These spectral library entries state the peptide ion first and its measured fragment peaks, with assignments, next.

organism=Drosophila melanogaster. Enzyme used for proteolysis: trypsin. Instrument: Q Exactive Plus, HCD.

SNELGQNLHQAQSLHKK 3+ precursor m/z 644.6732
136.076 3
147.113 2 y1
157.061 9
167.045 3
174.088 4 a2
185.056 12 b2-NH3
186.087 2 internal GQ
197.129 2
202.082 45 b2
215.139 2
244.093 3 internal NE
266.161 2 internal HK
275.208 7 y2
286.104 2
296.088 2
300.130 2 internal GQN
303.130 4 a3
314.098 15 b3-NH3
331.125 36 b3
381.177 6
399.188 18
412.267 6 y3
427.183 4 b4-NH3
444.209 3 b4
538.802 8 y9 2+
550.273 2
571.644 2
582.307 2
595.343 3 y10 2+
603.990 2
612.383 4 y5
633.327 4
639.001 6 precursor-NH3 3+
646.356 18
652.366 10 y11 2+
663.354 2
671.853 9
678.331 2
680.859 2
707.389 2 y12-H2O 2+
707.883 4 y12-NH3 2+
716.394 4 y12 2+
727.387 2
728.394 5
735.903 5 y13-H2O 2+
736.394 14 y13-NH3 2+
740.441 2 y6
744.905 100 y13 2+
783.913 2
792.932 7 y14-NH3 2+
801.447 54 y14 2+
811.479 6 y7
848.953 2
849.433 2
856.963 12 y15-H2O 2+
865.969 29 y15 2+
919.468 2
919.970 3
922.508 2 y8-NH3
928.474 5
928.977 7
939.534 6 y8
1076.596 8 y9
1214.604 2
Match confidence: almost certain

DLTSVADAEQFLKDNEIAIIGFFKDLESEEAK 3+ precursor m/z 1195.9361
312.155 9 b3-H2O
330.166 16 b3
347.193 9 y3
381.177 24
399.187 36 b4-H2O
417.198 8 b4
498.256 44 b5-H2O
563.268 23 y5
569.294 11 b6-H2O
587.303 13 b6
692.310 9 y6
700.340 25 y12 2+
702.332 10 b7
756.883 33 y13 2+
773.367 11 b8
805.394 19 y7
813.425 17 y14 2+
848.944 14 y15 2+
880.413 9 b16-NH3 2+
884.401 9 b9-H2O
888.918 35 b16 2+
902.412 13 b9
905.487 10 y16 2+
920.420 26 y8
945.463 8 b17 2+
962.491 17
971.977 9 b18-H2O 2+
972.468 14 b18-NH3 2+
980.978 24 b18 2+
1024.178 9
1027.033 10 y18 2+
1048.515 24 y9
1084.542 13 y19 2+
1086.208 15 y29 3+
1119.897 21 y30 3+
1148.590 19 y20 2+
1177.545 10 b11
1189.933 18 precursor-H2O 3+
1199.181 9
1205.136 14 y21 2+
1278.670 21 y22 2+
1290.622 9 b12
1334.182 15 y23-NH3 2+
1335.216 16
1342.658 27 y11
1343.189 15
1391.195 11 b25 2+
1399.675 100 y12
1407.217 18 y24 2+
1442.739 24 y25 2+
1500.247 29 y26 2+
1512.760 69 y13
1527.263 8 y27-NH3 2+
1533.748 9 b14
1535.767 60 y27 2+
1585.297 11 y28 2+
1620.304 9 b29 2+
1625.844 23 y14
1628.823 13 y29 2+
1684.825 9 b30 2+
1685.322 21 b30 2+ 13C
1696.883 23 y15
1776.832 9 b16
2188.116 9
Match confidence: almost certain

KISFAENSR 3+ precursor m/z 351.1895
74.061 6
84.045 39 immonium E-H2O
84.081 100 immonium K-NH3
86.097 47 immonium L/I
87.056 16 immonium N
101.060 10
102.055 72 immonium E
110.072 13
112.087 5 immonium R-NH3
120.081 45 immonium F
128.107 20
129.103 26
130.050 9
130.087 7
136.076 15
147.113 9
155.082 6
155.118 5
158.093 7 y1-NH3
159.113 10
162.091 7
171.113 6
173.092 5
173.129 27
175.119 39 y1
187.108 8
199.181 8
201.087 7
201.124 12
220.635 12
231.149 7
234.124 25
235.604 6
242.186 8 b2
245.124 5 y2-NH3
249.160 5
261.160 17
262.151 24 y2
300.668 7
329.218 10 b3
333.944 29
342.209 6
343.208 13
345.224 6
359.168 12 y3-NH3
376.194 70 y3
411.246 17
416.262 14
425.216 6
440.262 36
448.291 14 a4
470.199 8
476.247 12
476.287 37 b4
482.273 6
487.226 22 y4-H2O
488.211 5 y4-NH3
501.341 19
505.237 34 y4
515.331 15
519.329 10 a5
547.323 16 b5
576.274 9 y5
602.363 16
Match confidence: almost certain

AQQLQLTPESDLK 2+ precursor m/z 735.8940
110.072 26
129.102 24 y1-H2O
130.086 12 y1-NH3
136.076 73
141.066 12
143.118 15
147.113 17 y1
157.097 18
166.114 34
175.090 20
175.119 54
183.077 24 b2-NH3
185.092 64
200.103 60 b2
203.085 61
214.155 13
242.150 25
249.160 14
260.197 12 y2
288.203 14
304.129 17
311.135 11 b3-NH3
316.169 38
320.161 15
328.162 53 b3
331.220 24
348.156 100
353.182 17
387.199 86
441.246 21 b4
461.240 22
587.316 16
619.635 14
620.301 11
627.341 19 y11-H2O 2+
671.408 34
685.326 24
688.352 86 y6
702.340 12
726.842 16
758.843 17
783.867 56
786.413 18
789.400 55 y7
815.865 58
840.410 47
846.859 11
872.409 44
881.427 12
896.952 22
902.483 49 y8
926.470 29
928.949 19
929.453 25
978.489 11
990.468 43
1013.517 23 y9-NH3
1017.943 11
1030.540 38 y9
1089.533 15
1143.626 44 y10
1153.529 23
1254.661 13 y11-NH3
1271.687 18 y11
Match confidence: almost certain

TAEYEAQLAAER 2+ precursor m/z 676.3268
97.169 9
101.072 9 immonium Q
102.055 18 immonium E
110.072 9
119.049 6
120.081 5
129.103 20
130.086 6
136.076 16 immonium Y
145.097 61 a2
147.113 10
173.092 100 b2
175.119 27 y1
181.097 6
201.087 12 internal AE
234.145 12
240.134 5
245.096 12
247.108 11
265.119 14 internal EY-CO
272.176 10
275.103 13 internal EY-H2O
284.124 6 b3-H2O
293.113 20 internal EY
302.135 58 b3
304.161 9 y2
355.162 8
364.150 7 internal AEY
375.199 24 y3
404.145 10 internal EYE-H2O
422.156 6 internal EYE
432.236 6
437.204 5 a4
446.236 39 y4
452.993 7
465.199 12 b4
475.182 6
556.779 5
559.320 37 y5
561.280 8
594.241 6 b5
626.367 5
632.398 8
643.337 9
660.351 8
665.277 5 b6
666.328 5
666.833 6
667.331 10
670.348 6 y6-NH3
687.380 42 y6
691.365 10
758.416 84 y7
790.433 5
797.404 13
869.449 4 y8-H2O
887.458 74 y8
898.454 12
919.475 7
1050.419 4
1050.523 71 y9
1105.572 5
1161.548 6 y10-H2O
1179.565 35 y10
Match confidence: almost certain